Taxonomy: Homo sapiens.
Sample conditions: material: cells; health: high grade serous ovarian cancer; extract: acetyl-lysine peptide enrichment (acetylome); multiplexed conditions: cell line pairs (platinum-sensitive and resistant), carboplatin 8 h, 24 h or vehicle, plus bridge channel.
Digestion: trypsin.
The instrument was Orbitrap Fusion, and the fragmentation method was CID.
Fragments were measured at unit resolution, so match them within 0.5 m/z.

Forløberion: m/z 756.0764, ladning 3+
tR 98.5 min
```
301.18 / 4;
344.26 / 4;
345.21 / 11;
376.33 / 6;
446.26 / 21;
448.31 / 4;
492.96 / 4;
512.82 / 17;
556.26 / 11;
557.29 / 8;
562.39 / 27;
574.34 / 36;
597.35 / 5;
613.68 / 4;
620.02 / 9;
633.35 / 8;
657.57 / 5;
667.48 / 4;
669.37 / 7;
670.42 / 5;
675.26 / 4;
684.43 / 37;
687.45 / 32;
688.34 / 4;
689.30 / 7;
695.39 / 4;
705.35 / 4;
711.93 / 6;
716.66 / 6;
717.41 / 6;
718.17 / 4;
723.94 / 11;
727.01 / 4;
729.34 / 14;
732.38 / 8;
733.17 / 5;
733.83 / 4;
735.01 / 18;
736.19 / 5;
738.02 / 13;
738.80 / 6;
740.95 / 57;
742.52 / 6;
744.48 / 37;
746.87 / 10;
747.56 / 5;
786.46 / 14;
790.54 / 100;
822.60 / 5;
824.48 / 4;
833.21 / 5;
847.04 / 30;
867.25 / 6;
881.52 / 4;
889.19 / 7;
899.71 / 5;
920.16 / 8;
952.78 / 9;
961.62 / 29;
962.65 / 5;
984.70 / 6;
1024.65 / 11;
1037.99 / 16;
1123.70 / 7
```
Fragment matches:
m/z 345.21: y2 +K(+42.01)R
m/z 446.26: y3 +T
m/z 574.34: y4 +Q
m/z 687.45: y5 +L
m/z 344.26: y5(2+)
m/z 786.46: y6 +V
m/z 899.71: y7 +L
m/z 301.18: b1 +(+229.16)-A
m/z 824.48: b6
m/z 1024.65: b8 +AE
m/z 512.82: b8(2+)
m/z 1123.70: b9 +V
m/z 562.39: b9(2+)
m/z 620.02: b10(2+) +D
m/z 684.43: b11(2+) +E
m/z 740.95: b12(2+) +L
m/z 790.54: b13(2+) +V
m/z 847.04: b14(2+) +L
m/z 961.62: b16(2+) +QT
m/z 556.26: y4-18
m/z 669.37: y5-18
m/z 881.52: y7-18
m/z 952.78: b16-18(2+)
m/z 1037.99: b17-17(2+) or b17-18(2+)
m/z 688.34: y5 iso1
What it could be:
* (+229.16)-APPVDDAEVDELVLQTK(+42.01)R: 0.99
Modifications: a TMT 6/10/11-plex tag on the N-terminus and acetylation on K17
Mass error: +0.8 ppm